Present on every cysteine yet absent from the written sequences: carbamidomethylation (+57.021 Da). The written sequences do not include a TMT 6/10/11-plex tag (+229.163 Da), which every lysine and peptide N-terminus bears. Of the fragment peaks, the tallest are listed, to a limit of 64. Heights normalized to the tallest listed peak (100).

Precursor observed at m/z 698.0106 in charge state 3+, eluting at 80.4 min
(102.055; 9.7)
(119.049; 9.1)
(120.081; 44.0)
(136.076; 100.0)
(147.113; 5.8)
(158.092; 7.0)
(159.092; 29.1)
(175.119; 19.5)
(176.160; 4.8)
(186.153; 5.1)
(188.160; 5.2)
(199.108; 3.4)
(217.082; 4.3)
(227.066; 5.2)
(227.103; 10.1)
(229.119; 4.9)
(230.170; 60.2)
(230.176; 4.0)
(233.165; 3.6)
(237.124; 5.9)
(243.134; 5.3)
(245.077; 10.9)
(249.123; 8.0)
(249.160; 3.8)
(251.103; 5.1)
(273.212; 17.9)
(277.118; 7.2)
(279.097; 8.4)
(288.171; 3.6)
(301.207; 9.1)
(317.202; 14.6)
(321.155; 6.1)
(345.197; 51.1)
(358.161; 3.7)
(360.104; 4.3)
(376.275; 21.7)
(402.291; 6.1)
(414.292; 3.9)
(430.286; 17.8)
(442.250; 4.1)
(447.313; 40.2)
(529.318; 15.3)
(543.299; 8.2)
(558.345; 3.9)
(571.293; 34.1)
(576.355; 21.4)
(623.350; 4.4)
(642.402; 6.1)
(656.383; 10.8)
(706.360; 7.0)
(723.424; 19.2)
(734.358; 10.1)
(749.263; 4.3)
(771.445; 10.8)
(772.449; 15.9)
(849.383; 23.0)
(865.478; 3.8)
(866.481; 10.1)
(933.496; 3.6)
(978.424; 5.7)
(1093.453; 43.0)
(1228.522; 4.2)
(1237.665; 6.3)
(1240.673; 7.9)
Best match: DPEYDEDYIFEAK [0.99]
PTMs: only the fixed ones; Chemical formula: C90[13C]8H140N16[15N]2O32; Monoisotopic mass: 2091.0090 Da; Precursor error: +0.5 ppm; Share of listed intensity explained: 70%; Bonds covered: 11 of 12; Protein: 5'-3' exoribonuclease 2 homolog (Rat1, Q9VM71); Residues: 734-746; Order taken from the database: Y8-I9
Marked peaks:
376.275	y1+
447.313	y2+
576.355	y3+
723.424	y4+
345.197	b1+
442.250	b2+
571.293	b3+
734.358	b4+
849.383	b5+
978.424	b6+
1093.453	b7+
430.286	y2-NH3+
558.345	y3-H2O+
317.202	a1+
543.299	a3+
706.360	a4+
199.108	int PE-CO
217.082	int DE-CO
227.066	int DE-H2O
227.103	int PE
245.077	int DE
249.123	int FE-CO
251.103	int YD-CO
277.118	int FE
279.097	int YD
360.104	int DED
749.263	int PEYDED
102.055	imm. E
120.081	imm. F
136.076	imm. Y
230.170	tag ion

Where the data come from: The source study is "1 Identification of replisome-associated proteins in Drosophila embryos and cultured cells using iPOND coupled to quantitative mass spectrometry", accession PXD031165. The sample was obtained from Drosophila melanogaster. Recorded for this sample: material: whole embryos; time: 3-5 h after egg laying (post-MZT); extract: iPOND streptavidin pull-down of EdU-labelled nascent chromatin; multiplexed conditions: EdU pulse and thymidine chase replicates. The protease used was trypsin. Fragmentation was done with HCD.